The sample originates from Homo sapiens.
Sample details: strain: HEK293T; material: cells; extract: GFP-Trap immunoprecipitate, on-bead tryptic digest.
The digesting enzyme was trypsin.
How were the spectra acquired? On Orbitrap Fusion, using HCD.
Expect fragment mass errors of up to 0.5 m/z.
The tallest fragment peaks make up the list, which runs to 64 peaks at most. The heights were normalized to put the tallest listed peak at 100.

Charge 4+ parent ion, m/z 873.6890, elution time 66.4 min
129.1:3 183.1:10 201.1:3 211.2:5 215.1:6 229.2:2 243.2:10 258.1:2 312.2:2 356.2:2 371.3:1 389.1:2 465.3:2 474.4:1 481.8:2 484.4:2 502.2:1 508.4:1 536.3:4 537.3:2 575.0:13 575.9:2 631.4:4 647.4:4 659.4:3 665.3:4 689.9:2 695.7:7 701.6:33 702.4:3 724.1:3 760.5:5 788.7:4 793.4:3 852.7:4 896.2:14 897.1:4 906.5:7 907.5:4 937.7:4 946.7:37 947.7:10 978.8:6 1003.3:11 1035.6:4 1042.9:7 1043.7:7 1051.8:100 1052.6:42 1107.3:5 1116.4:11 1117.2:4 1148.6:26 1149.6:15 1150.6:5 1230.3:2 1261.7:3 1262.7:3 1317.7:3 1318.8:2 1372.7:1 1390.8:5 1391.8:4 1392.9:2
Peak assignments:
465.3 → y3
536.3 → y4
665.3 → y5
1317.7 → y10
659.4 → y10++
724.1 → y11++
788.7 → y12++
896.2 → y14++
946.7 → y15++
1003.3 → y16++
1051.8 → y17++
701.6 → y17+++
1116.4 → y18++
1230.3 → y20++
243.2 → b2
356.2 → b3
484.4 → b4
647.4 → b5
760.5 → b6
1148.6 → b10
575.0 → b10++
1261.7 → b11
1390.8 → b12
129.1 → y1-H2O
215.1 → a2
537.3 → y4 iso1
1149.6 → b10 iso1
1262.7 → b11 iso1
1318.8 → y10 iso1
1391.8 → b12 iso1
Proposed sequence: LEIKYIDSADLEPITSQEEPVRYHEAW(kyn)QK (90%)
Mods: oxidation to kynurenine on W27; Elemental formula: C156H239N39O52; Precursor mass error: +0.4 ppm; Bond coverage: 18 of 28; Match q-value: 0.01; From protein: CTP synthase 1 (CTPS1, P17812); Residues: 332-360; Taxon: Homo sapiens; Precursor neutral mass: 3490.727 Da